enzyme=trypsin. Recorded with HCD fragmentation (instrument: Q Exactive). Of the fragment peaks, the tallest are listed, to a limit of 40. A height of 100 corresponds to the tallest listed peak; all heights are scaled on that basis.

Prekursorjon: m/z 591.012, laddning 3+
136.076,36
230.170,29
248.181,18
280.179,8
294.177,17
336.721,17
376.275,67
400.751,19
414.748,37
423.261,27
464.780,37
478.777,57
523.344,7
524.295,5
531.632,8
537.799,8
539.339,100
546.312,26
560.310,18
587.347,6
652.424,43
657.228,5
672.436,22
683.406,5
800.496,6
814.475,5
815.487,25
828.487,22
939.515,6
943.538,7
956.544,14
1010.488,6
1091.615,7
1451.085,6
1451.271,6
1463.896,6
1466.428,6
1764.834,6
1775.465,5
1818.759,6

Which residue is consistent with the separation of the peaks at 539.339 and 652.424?
The two peaks differ by 113.085; this matches leucine or isoleucine (L/I), residue mass 113.084.

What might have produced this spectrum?
[TMT6plex]-RGGSIQQYIYK[TMT6plex] - confident

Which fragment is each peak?
376.275: y1, 539.339: y2, 652.424: y3, 815.487: y4, 943.538: y5, 587.347: b4, 294.177: b4^2, 828.487: b6, 414.748: b6^2, 956.544: b7, 478.777: b7^2, 560.310: b8^2, 683.406: b5-NH3, 939.515: b7-NH3, 800.496: a6, 136.076: imm. Y, 230.170: intact tag

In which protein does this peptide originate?
Proteoglycan 4 (PRG4, Q92954), residues 1264 to 1274.

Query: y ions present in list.
y1, y2, y3, y4 and y5.

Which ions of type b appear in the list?
b4, b6, b7 and b8.